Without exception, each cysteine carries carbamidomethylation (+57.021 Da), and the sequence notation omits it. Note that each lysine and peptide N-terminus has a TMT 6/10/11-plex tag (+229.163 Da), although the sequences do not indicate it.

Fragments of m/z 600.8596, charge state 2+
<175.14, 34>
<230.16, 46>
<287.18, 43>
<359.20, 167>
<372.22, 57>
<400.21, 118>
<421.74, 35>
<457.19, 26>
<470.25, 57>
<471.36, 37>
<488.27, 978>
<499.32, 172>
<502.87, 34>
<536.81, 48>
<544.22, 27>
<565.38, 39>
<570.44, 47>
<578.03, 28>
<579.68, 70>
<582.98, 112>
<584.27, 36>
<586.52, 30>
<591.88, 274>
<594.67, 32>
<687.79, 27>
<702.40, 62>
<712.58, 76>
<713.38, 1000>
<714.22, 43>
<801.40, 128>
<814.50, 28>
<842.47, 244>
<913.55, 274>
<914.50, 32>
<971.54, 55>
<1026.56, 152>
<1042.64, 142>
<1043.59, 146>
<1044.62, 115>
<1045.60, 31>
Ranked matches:
- GIVVDEAIR, 0.99
Modifications: only the fixed ones | Elemental formula: C50[13C]4H94N13[15N]O16 | Monoisotopic mass: 1199.7077 Da | Mass error: -2.5 ppm | Intensity explained: 76% | Observed mass: 1199.705 Da | Specificity: one end was not made by the enzyme | Order not shown by the fragments: V4-D5
What each peak is:
| m/z | ion |
|---|---|
| 175.14 | y1 |
| 359.20 | y3 |
| 488.27 | y4 |
| 702.40 | y6 |
| 801.40 | y7 |
| 287.18 | b1 |
| 400.21 | b2 |
| 499.32 | b3 |
| 713.38 | b5 |
| 842.47 | b6 |
| 913.55 | b7 |
| 1026.56 | b8 |
| 470.25 | y4-H2O |
| 372.22 | a2 |
| 570.44 | a4 |
| 814.50 | a6 |
| 591.88 | prec-H2O++ |
| 714.22 | b5 13C |

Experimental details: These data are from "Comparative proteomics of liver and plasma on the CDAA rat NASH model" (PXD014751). Source organism: Rattus norvegicus. Recorded for this sample: strain: Han Wistar (RjHan:WI); time: 12 weeks on diet; diet: CDAA and CSAA animals mixed in one TMT plex. Enzyme used for proteolysis: trypsin. Acquisition: CID on Orbitrap Fusion Lumos. Expect fragment mass errors of up to 0.5 m/z.